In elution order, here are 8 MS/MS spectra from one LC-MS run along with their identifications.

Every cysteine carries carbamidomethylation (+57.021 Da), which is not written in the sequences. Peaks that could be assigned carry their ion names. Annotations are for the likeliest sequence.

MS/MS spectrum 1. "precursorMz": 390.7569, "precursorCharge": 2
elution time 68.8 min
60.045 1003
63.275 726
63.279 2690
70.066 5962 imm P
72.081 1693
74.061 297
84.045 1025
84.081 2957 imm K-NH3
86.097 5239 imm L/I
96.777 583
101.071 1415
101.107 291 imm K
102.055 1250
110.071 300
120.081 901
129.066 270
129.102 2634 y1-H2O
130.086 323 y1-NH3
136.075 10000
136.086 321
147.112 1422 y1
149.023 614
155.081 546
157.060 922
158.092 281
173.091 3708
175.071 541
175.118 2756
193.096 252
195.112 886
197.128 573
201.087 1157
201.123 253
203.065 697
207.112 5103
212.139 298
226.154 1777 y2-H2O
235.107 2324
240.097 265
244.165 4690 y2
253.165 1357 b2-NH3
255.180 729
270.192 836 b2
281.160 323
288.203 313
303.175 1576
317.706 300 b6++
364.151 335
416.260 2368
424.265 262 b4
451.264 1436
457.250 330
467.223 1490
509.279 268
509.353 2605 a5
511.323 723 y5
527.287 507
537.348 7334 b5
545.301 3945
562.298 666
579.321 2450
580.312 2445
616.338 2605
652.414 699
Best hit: LRPGLPK (0.90)
Modifications: none | Precursor error: -3.2 ppm | Bonds covered: 4 of 6 | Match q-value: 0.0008 | Observed mass: 779.499 Da

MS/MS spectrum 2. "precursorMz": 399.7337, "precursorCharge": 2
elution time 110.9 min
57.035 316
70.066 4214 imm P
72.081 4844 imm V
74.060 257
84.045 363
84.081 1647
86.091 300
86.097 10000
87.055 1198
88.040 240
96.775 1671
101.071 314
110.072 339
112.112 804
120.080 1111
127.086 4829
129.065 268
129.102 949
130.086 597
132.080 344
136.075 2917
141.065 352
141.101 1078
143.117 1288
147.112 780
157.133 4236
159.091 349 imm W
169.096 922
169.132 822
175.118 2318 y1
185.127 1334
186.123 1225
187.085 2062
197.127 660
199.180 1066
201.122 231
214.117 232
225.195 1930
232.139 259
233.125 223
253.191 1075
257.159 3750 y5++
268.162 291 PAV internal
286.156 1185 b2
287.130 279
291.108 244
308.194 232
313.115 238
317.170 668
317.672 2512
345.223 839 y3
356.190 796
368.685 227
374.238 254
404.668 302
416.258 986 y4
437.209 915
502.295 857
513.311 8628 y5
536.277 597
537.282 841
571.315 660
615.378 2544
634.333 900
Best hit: VWPAVAR (0.85) or another sequence or form (0.15)
Modifications: none | Precursor error: -2.5 ppm | Bonds covered: 4 of 6 | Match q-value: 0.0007 | Observed mass: 797.453 Da

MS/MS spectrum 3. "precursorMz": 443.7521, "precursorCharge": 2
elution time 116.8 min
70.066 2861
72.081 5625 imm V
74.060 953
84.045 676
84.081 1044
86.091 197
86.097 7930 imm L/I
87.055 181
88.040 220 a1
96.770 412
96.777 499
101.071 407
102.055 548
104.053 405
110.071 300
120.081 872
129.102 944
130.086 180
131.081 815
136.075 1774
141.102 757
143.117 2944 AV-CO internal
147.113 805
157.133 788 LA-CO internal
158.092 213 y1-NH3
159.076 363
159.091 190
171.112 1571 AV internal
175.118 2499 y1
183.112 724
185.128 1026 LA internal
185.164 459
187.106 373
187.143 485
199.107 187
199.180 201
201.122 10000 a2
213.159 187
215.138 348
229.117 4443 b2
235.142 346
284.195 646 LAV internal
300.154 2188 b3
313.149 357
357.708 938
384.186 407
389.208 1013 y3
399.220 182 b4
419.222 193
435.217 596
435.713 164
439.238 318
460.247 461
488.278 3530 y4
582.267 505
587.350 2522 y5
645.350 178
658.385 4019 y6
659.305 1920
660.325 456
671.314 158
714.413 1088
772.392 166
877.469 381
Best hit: DLAVVVDR (0.99)
Modifications: none | Precursor error: -2.6 ppm | Bonds covered: 5 of 7 | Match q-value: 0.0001 | Observed mass: 885.490 Da

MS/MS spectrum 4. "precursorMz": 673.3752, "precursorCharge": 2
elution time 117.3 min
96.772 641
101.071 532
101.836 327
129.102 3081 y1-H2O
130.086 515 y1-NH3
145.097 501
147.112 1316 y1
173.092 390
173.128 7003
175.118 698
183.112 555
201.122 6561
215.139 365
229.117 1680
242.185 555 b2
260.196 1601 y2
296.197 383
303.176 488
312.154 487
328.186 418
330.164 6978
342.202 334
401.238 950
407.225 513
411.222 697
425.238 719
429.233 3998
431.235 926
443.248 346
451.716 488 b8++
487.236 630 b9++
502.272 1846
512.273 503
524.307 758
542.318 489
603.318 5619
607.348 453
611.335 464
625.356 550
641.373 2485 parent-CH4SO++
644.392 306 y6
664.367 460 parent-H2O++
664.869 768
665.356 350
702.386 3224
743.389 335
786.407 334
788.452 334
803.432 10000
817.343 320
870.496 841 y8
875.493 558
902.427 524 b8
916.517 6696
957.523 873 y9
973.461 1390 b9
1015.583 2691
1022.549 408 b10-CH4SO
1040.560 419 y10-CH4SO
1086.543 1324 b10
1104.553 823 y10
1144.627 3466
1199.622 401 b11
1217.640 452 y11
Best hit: KLM[+15.9949]SPEAEAILK (0.90)
Modifications: oxidation on M3 | Precursor error: +2.6 ppm | Bonds covered: 9 of 11 | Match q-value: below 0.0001 | Observed mass: 1344.736 Da

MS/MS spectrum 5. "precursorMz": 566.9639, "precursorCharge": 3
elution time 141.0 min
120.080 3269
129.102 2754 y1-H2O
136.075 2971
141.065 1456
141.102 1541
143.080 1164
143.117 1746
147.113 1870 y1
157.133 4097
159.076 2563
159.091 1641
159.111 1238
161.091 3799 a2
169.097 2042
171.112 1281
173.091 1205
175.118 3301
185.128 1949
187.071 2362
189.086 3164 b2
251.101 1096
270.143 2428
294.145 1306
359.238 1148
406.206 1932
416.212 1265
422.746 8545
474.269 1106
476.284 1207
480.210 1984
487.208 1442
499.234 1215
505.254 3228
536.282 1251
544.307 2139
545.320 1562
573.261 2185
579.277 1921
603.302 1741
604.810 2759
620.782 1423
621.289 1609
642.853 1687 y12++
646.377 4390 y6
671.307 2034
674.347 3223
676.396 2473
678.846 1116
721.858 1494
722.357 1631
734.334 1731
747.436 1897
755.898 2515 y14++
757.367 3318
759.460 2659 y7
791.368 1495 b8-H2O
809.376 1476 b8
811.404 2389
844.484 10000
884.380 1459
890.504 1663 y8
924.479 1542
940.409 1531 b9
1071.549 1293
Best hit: TSPEHASVMITEAVVK (0.90)
Modifications: none | Precursor error: +2.4 ppm | Bonds covered: 6 of 15 | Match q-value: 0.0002 | Observed mass: 1697.870 Da
Probable second peptide in the scan: ADASFHFIHAEDIAR (3+), giving y1 175.12, b2 187.07, y3 359.24, y4 474.27, y6 674.35, y7 811.40, y9 1071.55

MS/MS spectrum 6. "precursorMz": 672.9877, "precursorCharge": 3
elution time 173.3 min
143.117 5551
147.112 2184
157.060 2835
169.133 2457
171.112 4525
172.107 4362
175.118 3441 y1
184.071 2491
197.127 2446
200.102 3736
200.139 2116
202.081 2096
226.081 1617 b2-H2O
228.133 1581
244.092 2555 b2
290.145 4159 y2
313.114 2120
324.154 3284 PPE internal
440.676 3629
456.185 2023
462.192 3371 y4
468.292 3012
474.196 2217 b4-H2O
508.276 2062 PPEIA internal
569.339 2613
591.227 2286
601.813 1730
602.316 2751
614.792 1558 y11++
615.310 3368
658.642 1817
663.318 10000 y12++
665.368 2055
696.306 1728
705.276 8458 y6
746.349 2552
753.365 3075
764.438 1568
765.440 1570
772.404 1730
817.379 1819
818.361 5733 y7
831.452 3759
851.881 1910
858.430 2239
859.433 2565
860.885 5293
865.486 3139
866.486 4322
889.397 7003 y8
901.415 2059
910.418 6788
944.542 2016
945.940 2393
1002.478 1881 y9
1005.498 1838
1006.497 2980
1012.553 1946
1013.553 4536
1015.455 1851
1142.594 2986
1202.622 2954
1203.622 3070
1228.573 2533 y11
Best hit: ENFTVTPPEIALNEGDDR (0.99)
Modifications: none | Precursor error: -1.2 ppm | Bonds covered: 10 of 17 | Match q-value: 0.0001 | Observed mass: 2015.941 Da

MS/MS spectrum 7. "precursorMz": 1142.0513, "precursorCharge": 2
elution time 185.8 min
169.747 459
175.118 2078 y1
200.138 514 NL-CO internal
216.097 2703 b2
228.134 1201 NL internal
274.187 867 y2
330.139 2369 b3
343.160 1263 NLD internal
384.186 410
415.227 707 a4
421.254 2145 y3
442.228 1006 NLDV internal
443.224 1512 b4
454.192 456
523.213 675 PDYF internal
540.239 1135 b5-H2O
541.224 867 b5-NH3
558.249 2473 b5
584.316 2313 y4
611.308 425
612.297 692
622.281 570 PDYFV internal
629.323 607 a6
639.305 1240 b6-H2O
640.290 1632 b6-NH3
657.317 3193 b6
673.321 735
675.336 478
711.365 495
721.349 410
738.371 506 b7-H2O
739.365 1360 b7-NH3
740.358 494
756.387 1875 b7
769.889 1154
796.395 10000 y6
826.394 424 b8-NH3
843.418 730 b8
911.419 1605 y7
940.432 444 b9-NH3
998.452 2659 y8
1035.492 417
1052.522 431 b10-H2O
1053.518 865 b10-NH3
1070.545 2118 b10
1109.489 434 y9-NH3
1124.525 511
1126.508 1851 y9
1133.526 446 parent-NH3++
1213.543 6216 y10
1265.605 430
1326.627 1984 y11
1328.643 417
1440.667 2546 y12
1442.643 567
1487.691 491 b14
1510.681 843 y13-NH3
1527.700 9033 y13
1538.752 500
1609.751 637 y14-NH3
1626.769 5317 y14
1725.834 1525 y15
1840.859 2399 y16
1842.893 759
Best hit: SQNLDVVSNLSQSDPDYFVR (0.99)
Modifications: none | Precursor error: +2.9 ppm | Bonds covered: 17 of 19 | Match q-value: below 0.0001 | Observed mass: 2282.088 Da

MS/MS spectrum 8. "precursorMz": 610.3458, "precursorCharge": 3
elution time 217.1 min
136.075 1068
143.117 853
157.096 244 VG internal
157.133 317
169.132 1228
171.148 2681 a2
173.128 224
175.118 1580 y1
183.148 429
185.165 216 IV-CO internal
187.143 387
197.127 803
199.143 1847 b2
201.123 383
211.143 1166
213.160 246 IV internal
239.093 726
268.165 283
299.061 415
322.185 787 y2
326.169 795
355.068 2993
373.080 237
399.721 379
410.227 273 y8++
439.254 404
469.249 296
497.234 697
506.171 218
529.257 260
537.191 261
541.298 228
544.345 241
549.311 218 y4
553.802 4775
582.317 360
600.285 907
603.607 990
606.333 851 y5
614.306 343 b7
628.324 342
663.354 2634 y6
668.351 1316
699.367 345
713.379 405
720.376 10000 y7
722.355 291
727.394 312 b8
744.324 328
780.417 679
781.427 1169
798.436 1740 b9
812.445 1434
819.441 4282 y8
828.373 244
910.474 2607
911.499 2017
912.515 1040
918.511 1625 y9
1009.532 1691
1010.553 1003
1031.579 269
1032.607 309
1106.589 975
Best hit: VVAGGTELAIVVGGGNIFR (0.99)
Modifications: none | Precursor error: -2.8 ppm | Bonds covered: 12 of 18 | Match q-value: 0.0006 | Observed mass: 1828.016 Da

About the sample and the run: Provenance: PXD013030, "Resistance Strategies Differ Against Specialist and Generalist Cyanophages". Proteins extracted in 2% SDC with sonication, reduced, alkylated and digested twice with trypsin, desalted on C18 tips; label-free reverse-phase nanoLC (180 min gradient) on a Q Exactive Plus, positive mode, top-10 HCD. Sample conditions: organism: Synechococcus; treatment: cyanophage infection. The digestion used trypsin. Ion dissociation was performed by HCD.